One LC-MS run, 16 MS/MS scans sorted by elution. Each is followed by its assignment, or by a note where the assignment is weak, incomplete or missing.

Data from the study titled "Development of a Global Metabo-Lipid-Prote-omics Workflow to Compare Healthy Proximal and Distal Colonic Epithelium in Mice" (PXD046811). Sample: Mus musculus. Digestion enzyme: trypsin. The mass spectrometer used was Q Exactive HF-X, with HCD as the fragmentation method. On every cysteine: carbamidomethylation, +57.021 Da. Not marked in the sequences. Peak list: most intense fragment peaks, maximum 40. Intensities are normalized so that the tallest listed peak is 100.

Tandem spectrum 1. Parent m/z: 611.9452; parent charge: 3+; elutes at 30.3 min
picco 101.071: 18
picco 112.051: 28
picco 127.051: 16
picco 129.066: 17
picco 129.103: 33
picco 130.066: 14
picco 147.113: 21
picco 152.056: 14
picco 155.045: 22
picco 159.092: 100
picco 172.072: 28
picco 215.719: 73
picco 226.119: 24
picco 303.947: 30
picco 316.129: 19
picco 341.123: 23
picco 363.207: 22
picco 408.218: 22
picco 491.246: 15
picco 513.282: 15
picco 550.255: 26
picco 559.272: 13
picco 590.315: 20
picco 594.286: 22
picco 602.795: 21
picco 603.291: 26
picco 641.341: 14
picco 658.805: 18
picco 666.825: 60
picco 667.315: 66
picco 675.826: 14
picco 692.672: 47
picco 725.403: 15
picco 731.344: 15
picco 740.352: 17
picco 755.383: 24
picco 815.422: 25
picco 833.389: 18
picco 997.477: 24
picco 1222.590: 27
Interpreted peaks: 147.113 y(1) +K; 491.246 y(4) +ESQ; 590.315 y(5) +V; 815.422 y(7) +PQ; 408.218 y(7)(2+); 559.272 b(5); 129.103 y(1)-H2O; 101.071 immonium Q
Sequence: KSDVECENGPQVESQK - 0.90

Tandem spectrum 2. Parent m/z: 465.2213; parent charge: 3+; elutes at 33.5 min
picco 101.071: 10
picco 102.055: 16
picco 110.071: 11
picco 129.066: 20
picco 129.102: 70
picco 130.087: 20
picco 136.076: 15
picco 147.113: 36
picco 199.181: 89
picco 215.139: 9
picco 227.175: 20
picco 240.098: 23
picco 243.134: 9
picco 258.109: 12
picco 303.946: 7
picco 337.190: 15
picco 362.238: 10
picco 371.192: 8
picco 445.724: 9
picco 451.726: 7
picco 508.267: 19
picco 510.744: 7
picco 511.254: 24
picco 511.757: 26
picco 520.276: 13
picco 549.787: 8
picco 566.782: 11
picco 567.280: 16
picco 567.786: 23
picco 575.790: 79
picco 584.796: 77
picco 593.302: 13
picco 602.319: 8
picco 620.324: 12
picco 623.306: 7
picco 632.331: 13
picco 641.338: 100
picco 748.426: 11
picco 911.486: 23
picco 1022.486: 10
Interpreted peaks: 337.190 y(5)(2+); 451.726 y(7)(2+) +ND; 508.267 y(8)(2+) +L
Sequence: SGSM[Oxidation]LNDDRLNR - 0.90

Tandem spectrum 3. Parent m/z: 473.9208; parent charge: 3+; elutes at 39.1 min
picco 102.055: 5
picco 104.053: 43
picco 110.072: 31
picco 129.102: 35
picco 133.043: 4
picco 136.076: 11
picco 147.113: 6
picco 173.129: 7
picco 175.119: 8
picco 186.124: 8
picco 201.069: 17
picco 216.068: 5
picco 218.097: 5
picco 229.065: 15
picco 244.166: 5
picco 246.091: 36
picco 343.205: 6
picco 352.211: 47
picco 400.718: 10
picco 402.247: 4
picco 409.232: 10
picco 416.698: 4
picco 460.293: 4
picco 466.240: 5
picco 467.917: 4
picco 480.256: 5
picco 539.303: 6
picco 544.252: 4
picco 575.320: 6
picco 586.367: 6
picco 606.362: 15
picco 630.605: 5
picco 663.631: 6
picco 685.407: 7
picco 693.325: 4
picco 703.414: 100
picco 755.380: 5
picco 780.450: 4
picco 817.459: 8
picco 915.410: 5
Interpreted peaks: 175.119 y(1) +R; 586.367 y(5); 780.450 y(7) +GH; 467.917 prec-H2O(3+); 110.072 immonium H
Sequence: HSSASGIGHIQVAR - 0.60

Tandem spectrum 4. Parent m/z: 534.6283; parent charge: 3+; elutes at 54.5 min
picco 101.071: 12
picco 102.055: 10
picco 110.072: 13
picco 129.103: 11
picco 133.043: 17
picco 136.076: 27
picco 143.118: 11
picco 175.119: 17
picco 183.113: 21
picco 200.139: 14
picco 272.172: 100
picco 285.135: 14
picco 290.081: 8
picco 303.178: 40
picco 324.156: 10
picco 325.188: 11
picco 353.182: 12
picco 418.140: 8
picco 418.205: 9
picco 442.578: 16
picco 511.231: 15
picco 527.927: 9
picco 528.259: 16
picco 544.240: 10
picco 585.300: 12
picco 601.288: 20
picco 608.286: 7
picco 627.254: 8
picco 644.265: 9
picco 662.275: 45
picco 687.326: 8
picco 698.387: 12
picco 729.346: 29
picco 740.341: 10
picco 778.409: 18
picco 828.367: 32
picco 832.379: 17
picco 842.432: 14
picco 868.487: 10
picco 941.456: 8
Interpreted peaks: 175.119 y(1) +R; 442.578 y(12)(3+); 102.055 immonium E; 110.072 immonium H; 136.076 immonium Y
Sequence: LYHVSDSEGKLVVR - 0.60
Likely co-fragmented peptide: FHPEPYGLEDDQR, 3+, precursor 534.91. Ions: 285.135 b(2); 303.178 y(2); 418.205 y(3); 511.231 b(4); 608.286 b(5); 662.275 y(5); 828.367 b(7); 832.379 y(7); 941.456 b(8)

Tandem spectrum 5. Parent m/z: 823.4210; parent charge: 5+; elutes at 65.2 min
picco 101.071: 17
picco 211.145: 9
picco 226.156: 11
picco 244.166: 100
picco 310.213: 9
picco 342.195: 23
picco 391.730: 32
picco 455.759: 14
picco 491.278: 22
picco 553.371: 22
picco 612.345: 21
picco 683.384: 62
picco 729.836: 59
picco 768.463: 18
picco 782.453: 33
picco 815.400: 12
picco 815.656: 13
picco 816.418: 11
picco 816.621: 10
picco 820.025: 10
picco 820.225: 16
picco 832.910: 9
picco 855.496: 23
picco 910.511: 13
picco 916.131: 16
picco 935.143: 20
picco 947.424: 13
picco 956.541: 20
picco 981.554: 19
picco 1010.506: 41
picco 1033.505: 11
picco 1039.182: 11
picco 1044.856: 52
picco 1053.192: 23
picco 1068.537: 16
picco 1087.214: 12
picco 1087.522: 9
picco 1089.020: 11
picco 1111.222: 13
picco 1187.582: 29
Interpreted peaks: 244.166 y(2) +PK; 553.371 y(5) +PLV; 768.463 y(7) +SQ; 855.496 y(8) +S; 956.541 y(9) +T; 1044.856 y(28)(3+); 1068.537 y(29)(3+) +A; 1111.222 y(30)(3+) +Q; 612.345 b(5); 683.384 b(6) +A; 342.195 b(6)(2+); 782.453 b(7) +V; 391.730 b(7)(2+); 910.511 b(8) +Q; 455.759 b(8)(2+); 981.554 b(9) +A; 491.278 b(9)(2+); 916.131 b(24)(3+); 935.143 b(25)(3+) +G; 1010.506 b(27)(3+) +PE; 1053.192 b(28)(3+) +Q; 1187.582 b(32)(3+); 226.156 y(2)-H2O; 820.025 prec-NH3(5+); 211.145 internal PL; 310.213 internal PLV; 101.071 immonium Q; 820.225 prec-NH3(5+) iso1
Sequence: RQVVEAVQAPVQERPEAEEERDSLGPEQTSSQPLVPK - 0.90

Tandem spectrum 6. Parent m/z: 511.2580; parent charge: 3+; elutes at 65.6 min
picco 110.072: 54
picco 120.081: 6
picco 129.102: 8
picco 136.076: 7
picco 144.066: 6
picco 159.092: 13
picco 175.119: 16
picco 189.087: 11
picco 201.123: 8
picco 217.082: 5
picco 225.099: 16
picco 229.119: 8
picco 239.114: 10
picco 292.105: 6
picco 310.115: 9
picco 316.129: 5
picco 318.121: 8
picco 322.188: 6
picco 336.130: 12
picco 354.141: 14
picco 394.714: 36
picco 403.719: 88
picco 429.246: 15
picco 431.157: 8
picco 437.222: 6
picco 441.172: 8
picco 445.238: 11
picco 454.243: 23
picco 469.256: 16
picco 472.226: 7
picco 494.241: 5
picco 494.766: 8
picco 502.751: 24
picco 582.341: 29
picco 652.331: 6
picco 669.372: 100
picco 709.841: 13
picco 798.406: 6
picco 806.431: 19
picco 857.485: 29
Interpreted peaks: 175.119 y(1) +R; 857.485 y(7); 429.246 y(7)(2+); 494.766 y(8)(2+) +M; 652.331 y(10)(2+) +EW; 709.841 y(11)(2+) +D; 229.119 b(2) +LD; 201.123 a(2); 159.092 immonium W
Sequence: LDEWMPTKENLR - 0.90
Likely co-fragmented peptide: DTHSLFFR, 2+, precursor 511.76. Ions: 217.082 b(2); 322.188 y(2); 354.141 b(3); 441.172 b(4); 469.256 y(3); 582.341 y(4); 669.372 y(5); 806.431 y(6)

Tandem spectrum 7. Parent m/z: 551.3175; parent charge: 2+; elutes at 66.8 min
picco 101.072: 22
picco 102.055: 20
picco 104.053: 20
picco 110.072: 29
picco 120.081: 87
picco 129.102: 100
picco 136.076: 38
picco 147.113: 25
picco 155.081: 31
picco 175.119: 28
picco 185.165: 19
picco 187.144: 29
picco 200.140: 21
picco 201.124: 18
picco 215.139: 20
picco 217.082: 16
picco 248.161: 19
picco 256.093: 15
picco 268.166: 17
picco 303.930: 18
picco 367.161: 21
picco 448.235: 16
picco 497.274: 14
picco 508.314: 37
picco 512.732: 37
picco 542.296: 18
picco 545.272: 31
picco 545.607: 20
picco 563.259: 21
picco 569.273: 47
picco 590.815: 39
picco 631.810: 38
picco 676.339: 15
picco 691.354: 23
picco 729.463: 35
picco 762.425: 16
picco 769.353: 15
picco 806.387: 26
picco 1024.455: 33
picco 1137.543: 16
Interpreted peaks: 175.119 y(1) +R; 729.463 y(6); 256.093 b(3)-H2O; 101.072 immonium Q; 102.055 immonium E
Sequence: GSEVTLLVQR - 0.60 / IRRIDCLR - 0.20

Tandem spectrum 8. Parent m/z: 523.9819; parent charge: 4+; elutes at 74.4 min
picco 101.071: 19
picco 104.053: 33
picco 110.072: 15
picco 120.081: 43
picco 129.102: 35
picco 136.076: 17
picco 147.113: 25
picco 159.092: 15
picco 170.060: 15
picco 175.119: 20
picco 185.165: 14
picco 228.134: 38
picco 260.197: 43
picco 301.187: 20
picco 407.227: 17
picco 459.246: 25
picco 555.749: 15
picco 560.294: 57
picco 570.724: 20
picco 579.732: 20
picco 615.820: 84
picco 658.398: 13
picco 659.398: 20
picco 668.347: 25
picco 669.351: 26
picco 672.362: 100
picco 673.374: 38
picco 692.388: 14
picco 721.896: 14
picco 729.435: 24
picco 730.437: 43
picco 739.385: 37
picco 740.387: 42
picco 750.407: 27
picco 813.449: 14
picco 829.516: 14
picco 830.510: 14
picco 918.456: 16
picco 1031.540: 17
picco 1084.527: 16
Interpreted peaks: 175.119 y(1) +R; 459.246 y(3) +FH; 560.294 y(4) +T; 673.374 y(5) +L; 579.732 b(10)(2+); 570.724 b(10)-H2O(2+); 101.071 immonium Q; 104.053 immonium M; 110.072 immonium H; 120.081 immonium F
Sequence: PSQMEHAM[Oxidation]ETMMLTFHR - 0.40 / PSQM[Oxidation]EHAMETMMLTFHR - 0.35 / PSQMEHAMETM[Oxidation]MLTFHR - 0.05 / PSQMEHAMETMM[Oxidation]LTFHR - 0.05

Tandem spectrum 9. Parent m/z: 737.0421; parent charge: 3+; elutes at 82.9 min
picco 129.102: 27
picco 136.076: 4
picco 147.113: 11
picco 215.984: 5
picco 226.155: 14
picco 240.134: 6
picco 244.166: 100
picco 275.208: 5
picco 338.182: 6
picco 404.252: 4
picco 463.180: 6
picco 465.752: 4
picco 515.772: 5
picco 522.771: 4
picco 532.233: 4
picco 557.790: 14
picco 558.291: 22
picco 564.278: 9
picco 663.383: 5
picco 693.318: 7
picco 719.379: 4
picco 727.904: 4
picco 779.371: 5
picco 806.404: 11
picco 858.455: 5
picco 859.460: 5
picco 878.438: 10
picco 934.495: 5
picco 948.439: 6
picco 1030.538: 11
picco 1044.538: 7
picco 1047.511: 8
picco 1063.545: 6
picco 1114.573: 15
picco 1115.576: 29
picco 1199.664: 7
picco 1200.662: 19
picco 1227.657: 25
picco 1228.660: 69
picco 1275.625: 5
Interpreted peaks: 338.182 y(2) +YR; 564.278 y(4) +PE; 693.318 y(5) +E; 806.404 y(6) +L; 934.495 y(7) +K; 1063.545 y(8) +E; 948.439 b(8); 1047.511 b(9) +V; 1275.625 b(11) +VE; 136.076 immonium Y
Sequence: EFREVSEAVVEKLEPEYR - 0.90

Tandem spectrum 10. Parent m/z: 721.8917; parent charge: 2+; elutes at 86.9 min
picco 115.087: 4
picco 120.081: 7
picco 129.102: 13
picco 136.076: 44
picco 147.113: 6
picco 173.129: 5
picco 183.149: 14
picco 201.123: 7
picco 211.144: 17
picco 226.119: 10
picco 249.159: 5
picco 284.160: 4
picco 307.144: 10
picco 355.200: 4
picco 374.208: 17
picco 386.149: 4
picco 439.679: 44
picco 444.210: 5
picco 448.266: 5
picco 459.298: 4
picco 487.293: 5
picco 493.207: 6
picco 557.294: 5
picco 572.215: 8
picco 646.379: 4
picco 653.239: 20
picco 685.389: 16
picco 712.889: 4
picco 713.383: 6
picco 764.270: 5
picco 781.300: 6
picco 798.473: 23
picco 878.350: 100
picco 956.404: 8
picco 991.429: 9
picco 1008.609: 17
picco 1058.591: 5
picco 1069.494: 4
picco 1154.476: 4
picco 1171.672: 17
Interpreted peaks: 646.379 y(5); 355.200 b(4); 712.889 prec-H2O(2+); 713.383 prec-NH3(2+); 120.081 immonium F
Sequence: SPLGLVDDAFRPR - 0.60
Likely co-fragmented peptide: LKAGDTVIPLYIPQCGECK, 3+, precursor 721.37. Ions: 147.113 y(1); 307.144 y(2); 493.207 y(4); 653.239 y(5); 685.389 b(7); 781.300 y(6); 798.473 b(8); 878.350 y(7); 991.429 y(8); 1008.609 b(10); 1171.672 b(11)

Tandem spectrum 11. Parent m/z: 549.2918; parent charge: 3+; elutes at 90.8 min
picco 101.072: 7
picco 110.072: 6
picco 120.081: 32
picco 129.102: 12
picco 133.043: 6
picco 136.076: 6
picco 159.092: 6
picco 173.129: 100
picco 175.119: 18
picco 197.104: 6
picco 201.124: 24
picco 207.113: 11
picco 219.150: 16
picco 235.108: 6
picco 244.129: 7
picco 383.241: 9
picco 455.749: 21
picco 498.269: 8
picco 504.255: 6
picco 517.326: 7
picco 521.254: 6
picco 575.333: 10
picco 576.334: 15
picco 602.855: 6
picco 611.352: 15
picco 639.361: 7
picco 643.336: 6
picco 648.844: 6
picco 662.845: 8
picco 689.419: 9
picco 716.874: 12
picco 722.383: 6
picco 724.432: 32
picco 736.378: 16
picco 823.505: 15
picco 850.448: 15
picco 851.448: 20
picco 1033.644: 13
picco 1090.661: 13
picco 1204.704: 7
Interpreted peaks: 175.119 y(1) +R; 639.361 y(5); 455.749 y(7)(2+) +RD; 643.336 y(10)(2+) +FLD; 716.874 y(11)(2+) +F; 736.378 b(6); 504.255 b(8)(2+) +RD; 662.845 b(11)(2+) +GFL; 197.104 b(2)-NH3; 120.081 immonium F
Sequence: GRFFLDRDGFLFR - 0.85 / GRFFIDRDGFLFR - 0.15

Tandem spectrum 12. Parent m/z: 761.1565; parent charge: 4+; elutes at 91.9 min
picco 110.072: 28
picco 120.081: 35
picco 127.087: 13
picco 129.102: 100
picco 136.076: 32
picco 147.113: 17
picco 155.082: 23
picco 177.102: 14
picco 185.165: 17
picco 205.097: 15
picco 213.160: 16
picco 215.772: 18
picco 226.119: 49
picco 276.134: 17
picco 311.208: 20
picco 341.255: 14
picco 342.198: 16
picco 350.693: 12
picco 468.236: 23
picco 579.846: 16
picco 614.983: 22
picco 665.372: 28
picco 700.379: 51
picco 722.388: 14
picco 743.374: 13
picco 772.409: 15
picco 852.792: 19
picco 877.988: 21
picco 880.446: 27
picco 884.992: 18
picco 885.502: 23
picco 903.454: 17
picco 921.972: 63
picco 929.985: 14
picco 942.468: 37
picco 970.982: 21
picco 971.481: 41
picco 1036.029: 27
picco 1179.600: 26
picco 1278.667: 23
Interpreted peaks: 700.379 y(5); 350.693 y(5)(2+); 942.468 y(16)(2+); 852.792 y(22)(3+); 579.846 b(10)(2+); 885.502 b(16)(2+); 468.236 b(4)-H2O; 110.072 immonium H; 136.076 immonium Y
Sequence: GYKHPVLLLHPLGGWTKDDDVPLEWR - 0.60

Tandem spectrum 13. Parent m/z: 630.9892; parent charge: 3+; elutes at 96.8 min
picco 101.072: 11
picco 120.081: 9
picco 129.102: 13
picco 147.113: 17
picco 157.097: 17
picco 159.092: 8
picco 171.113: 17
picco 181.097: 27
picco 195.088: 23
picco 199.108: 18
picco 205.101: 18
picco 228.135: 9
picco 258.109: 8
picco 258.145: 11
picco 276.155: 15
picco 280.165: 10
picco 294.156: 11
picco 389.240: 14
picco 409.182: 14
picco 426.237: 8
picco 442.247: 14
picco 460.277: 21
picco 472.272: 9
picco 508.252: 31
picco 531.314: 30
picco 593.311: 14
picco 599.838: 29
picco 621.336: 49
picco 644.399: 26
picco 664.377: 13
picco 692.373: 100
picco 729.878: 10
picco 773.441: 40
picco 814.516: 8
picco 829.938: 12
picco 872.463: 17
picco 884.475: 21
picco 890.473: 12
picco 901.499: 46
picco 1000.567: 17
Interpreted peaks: 147.113 y(1) +K; 593.311 y(10)(2+); 729.878 y(12)(2+) +WS; 829.938 y(14)(2+) +SL; 129.102 y(1)-H2O; 258.145 y(5)-H2O(2+); 205.101 a(2); 159.092 immonium W
Sequence: TMSLWSWVNRPGELSK - 0.90
Likely co-fragmented peptide: GHVDVLAPTVQELAALEK, 3+, precursor 630.68. Ions: 195.088 b(2); 276.155 y(2); 294.156 b(3); 389.240 y(3); 409.182 b(4); 460.277 y(4); 508.252 b(5); 531.314 y(5); 621.336 b(6); 644.399 y(6); 692.373 b(7); 773.441 y(7); 890.473 b(9); 901.499 y(8); 1000.567 y(9)

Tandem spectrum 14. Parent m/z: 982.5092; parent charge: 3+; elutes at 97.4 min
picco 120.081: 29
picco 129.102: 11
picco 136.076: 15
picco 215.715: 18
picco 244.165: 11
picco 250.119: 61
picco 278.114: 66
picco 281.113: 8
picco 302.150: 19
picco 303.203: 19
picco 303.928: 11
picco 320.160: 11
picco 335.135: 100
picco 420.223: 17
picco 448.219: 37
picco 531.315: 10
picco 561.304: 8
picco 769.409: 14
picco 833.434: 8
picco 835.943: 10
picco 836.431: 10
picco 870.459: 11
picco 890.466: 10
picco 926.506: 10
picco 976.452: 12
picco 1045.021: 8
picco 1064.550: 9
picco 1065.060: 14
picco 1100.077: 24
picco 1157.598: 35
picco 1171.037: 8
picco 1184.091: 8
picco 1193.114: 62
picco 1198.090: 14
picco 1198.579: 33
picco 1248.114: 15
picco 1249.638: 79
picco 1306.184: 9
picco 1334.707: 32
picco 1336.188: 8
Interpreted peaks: 303.203 y(3) +GVK; 531.315 y(5) +LD; 835.943 y(15)(2+); 1064.550 y(19)(2+); 1100.077 y(20)(2+) +A; 1157.598 y(21)(2+) +D; 1193.114 y(22)(2+) +A; 1249.638 y(23)(2+) +L; 1306.184 y(24)(2+) +I; 1334.707 y(25)(2+) +G; 278.114 b(2) +NY; 335.135 b(3) +G; 448.219 b(4) +I; 561.304 b(5) +L; 129.102 y(1)-H2O; 1184.091 y(22)-H2O(2+); 250.119 a(2); 420.223 a(4); 136.076 immonium Y; 1065.060 y(19)(2+) iso1
Sequence: NYGILADATEQVGQHKDAYQVILDGVK - 0.90

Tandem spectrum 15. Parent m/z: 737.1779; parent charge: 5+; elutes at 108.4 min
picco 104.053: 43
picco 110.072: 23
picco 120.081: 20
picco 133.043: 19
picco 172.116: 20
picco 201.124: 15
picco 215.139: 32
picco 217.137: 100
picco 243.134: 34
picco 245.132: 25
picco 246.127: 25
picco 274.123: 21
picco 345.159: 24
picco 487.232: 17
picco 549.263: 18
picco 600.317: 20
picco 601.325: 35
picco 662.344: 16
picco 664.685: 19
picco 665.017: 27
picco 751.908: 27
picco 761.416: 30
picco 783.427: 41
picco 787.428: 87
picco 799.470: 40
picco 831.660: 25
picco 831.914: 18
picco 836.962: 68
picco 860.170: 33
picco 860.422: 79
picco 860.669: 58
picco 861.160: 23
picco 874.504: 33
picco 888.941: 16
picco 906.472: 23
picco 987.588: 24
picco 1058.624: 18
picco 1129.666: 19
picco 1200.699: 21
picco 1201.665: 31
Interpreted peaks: 601.325 y(9)(2+); 751.908 y(12)(2+) +SLT; 787.428 y(13)(2+) +A; 836.962 y(14)(2+) +V; 243.134 b(2) +IE; 215.139 a(2); 110.072 immonium H; 133.043 immonium C(cam)
Sequence: IESSSPSLANGHTLDLNCLVASLTPHTITWYKR - 0.60
Likely co-fragmented peptide: CLAAALIVLTESGR, 2+, precursor 737.41. Ions: 274.123 b(2); 345.159 b(3); 487.232 b(5); 549.263 y(5); 600.317 b(6); 662.344 y(6); 761.416 y(7); 874.504 y(8); 987.588 y(9); 1058.624 y(10); 1200.699 y(12)

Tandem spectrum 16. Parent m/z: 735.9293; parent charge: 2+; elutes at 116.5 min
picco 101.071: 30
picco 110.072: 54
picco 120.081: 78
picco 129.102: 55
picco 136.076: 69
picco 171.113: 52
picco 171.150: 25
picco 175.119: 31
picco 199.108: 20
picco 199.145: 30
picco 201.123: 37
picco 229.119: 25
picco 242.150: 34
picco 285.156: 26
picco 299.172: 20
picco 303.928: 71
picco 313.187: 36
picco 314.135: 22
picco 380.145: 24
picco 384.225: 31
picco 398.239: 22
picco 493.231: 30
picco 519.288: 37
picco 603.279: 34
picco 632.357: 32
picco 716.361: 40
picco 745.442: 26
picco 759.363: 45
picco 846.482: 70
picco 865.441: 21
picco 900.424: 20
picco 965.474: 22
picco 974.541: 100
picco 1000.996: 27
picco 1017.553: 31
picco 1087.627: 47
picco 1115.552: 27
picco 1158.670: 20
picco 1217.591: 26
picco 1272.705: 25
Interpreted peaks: 175.119 y(1) +R; 632.357 y(5); 745.442 y(6) +L; 846.482 y(7) +T; 974.541 y(8) +Q; 1087.627 y(9) +L; 1158.670 y(10) +A; 1272.705 y(11) +N; 199.145 b(2) +VV; 313.187 b(3) +N; 384.225 b(4) +A; 171.150 a(2); 285.156 internal VNA; 299.172 internal NAL; 398.239 internal VNAL; 101.071 immonium Q
Sequence: VVNALQTLCALIR - 0.99